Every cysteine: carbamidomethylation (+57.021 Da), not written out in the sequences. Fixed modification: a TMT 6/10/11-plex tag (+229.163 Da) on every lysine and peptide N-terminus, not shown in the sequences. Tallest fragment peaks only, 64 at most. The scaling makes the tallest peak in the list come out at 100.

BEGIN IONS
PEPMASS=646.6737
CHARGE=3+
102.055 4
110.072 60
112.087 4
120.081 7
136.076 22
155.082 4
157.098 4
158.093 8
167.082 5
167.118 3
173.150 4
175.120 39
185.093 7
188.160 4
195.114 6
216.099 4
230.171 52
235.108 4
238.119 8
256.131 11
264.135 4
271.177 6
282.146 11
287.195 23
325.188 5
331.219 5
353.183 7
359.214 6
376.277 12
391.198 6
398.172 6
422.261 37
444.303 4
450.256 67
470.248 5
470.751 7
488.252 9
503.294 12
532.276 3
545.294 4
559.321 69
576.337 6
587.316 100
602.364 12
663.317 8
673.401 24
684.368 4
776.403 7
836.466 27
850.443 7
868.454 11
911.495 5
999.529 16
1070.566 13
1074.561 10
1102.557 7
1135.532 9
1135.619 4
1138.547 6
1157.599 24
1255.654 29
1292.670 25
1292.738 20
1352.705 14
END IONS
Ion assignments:
587.316 → b3
559.321 → a3
450.256 → b2
110.072 → imm(H)
230.171 → intact tag
175.120 → y1
422.261 → a2
836.466 → y7
1157.599 → y10
673.401 → y6
287.195 → b1
136.076 → imm(Y)
999.529 → y8
1070.566 → y9
503.294 → y4
602.364 → y5
868.454 → b6
282.146 → internal PPS
256.131 → internal PSA
1074.561 → a8
158.093 → y1-NH3
238.119 → internal PSA-H2O
353.183 → internal PPSA
1102.557 → b8
185.093 → internal PS
850.443 → b6-H2O
271.177 → y2-NH3
398.172 → internal AYY
195.114 → internal PP
470.248 → b7 2+
167.082 → internal PS-H2O
684.368 → b4
157.098 → internal PS-CO
264.135 → internal PPS-H2O
112.087 → imm(R-NH3)
216.099 → internal SQ
235.108 → internal AY
167.118 → internal PP-CO
Possible identities: {"GYHPPSAYYAVSQLR": "99%"}
PTMs: only the fixed ones
Chemical formula: C87[13C]4H133N22[15N]O24
Calculated monoisotopic mass: 1936.9998 Da
Precursor error: -0.3 ppm
Bond coverage: 12 of 14
Protein match: Laminin subunit beta-3 (LAMB3, Q13751)
Organism: Homo sapiens
Observed mass: 1936.999 Da

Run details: Sample source (organism): Homo sapiens. Conditions of this sample: strain: iPSC line with NKX2-1 GFP and SFTPC tdTomato reporters; material: iPSC-derived alveolar epithelial type 2 cells; genotype: doxycycline-inducible KRAS G12D in AAVS1; extract: whole proteome; tmt mix: doxycycline vs vehicle. Digested with trypsin. Spectra from Q Exactive HF-X. Where isotope peaks gave a fragment's charge, it was converted to its singly charged m/z.